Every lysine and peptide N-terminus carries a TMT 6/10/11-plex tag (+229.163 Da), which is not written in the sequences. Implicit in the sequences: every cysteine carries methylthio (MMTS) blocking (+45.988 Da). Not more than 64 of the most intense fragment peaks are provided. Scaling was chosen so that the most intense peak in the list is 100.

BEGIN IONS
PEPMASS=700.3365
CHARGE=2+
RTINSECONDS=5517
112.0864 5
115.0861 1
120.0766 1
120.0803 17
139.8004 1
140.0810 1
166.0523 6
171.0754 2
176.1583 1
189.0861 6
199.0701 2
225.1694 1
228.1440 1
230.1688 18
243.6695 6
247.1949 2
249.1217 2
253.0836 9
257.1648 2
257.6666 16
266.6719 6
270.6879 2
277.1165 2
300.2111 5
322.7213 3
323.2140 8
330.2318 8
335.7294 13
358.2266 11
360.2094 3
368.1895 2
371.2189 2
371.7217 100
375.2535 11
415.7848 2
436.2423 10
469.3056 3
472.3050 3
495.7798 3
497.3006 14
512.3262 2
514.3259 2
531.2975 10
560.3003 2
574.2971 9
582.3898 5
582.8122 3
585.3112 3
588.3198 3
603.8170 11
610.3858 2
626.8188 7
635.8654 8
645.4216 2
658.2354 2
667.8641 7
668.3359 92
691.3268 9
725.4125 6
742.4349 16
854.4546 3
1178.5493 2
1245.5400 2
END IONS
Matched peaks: y(1) = 166.05, y(2) = 253.08, y(5) = 658.24, b(1) = 358.23, b(2) = 514.33, b(4) = 742.43, b(4)(2+) = 371.72, b(5)(2+) = 436.24, b(7)(2+) = 574.30, y(2)-64 = 189.09, b(2)-17 = 497.30, b(3)-17 = 610.39, b(4)-17 = 725.41, b(5)-17 = 854.45, a(1) = 330.23, parent-64(2+) = 668.34, parent-18(2+) = 691.33, internal EF-28 = 249.12, internal EF = 277.12, imm. R-17 = 112.09, imm. F = 120.08, tag ion = 230.17
Call: QRIDEFESM(ox) 99%
Modifications: oxidation on M9 | Theoretical neutral mass: 1398.6652 Da | Mass error: -4.8 ppm | Bond coverage: 6 of 8 | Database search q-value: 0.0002 | Order not shown by the fragments: I3-D4, F6-E7

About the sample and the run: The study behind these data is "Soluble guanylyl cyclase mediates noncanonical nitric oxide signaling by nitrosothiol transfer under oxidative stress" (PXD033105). Species listed for the study: Mus musculus and Rattus norvegicus. The proteins were cleaved with trypsin. What were the spectra measured on? Q Exactive HF.